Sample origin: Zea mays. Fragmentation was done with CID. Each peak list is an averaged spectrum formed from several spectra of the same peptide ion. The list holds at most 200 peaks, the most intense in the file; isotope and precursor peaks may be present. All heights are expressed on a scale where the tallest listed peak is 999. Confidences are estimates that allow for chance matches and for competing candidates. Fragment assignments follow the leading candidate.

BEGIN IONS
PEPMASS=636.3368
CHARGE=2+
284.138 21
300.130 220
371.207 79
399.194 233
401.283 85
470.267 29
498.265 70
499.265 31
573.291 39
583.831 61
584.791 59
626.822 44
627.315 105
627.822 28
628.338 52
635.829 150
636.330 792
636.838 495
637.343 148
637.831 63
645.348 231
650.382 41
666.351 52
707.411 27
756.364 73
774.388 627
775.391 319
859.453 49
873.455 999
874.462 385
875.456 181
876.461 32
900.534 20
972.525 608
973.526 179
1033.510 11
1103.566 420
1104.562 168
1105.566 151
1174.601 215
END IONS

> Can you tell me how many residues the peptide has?
A total of 11 residues.

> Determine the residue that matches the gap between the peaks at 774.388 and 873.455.
Measured gap 99.067 versus residue mass 99.068: a match to valine (V).

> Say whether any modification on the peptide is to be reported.
No modifications to list.

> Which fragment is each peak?
b3 = 300.130, a4 = 371.207, b4 = 399.194, y3 = 401.283, a5 = 470.267, b5 = 498.265, b5 M+1 = 499.265, b6 = 627.315, precursor^2 = 636.330, precursor^2 M+1 = 636.838, precursor^2 M+2 = 637.343, y5 = 645.348, y6 = 774.388, y6 M+1 = 775.391, y7 = 873.455, y7 M+1 = 874.462, y7 M+2 = 875.456, y7 M+3 = 876.461, y8 = 972.525, y8 M+1 = 973.526, y9 = 1103.566, y9 M+1 = 1104.562, y9 M+2 = 1105.566, y10 = 1174.601

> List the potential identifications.
PAMVVEEDLIR
Match probability: 0.99

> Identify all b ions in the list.
b3, b4, b5 and b6.

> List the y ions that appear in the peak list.
y3, y5, y6, y7, y8, y9 and y10.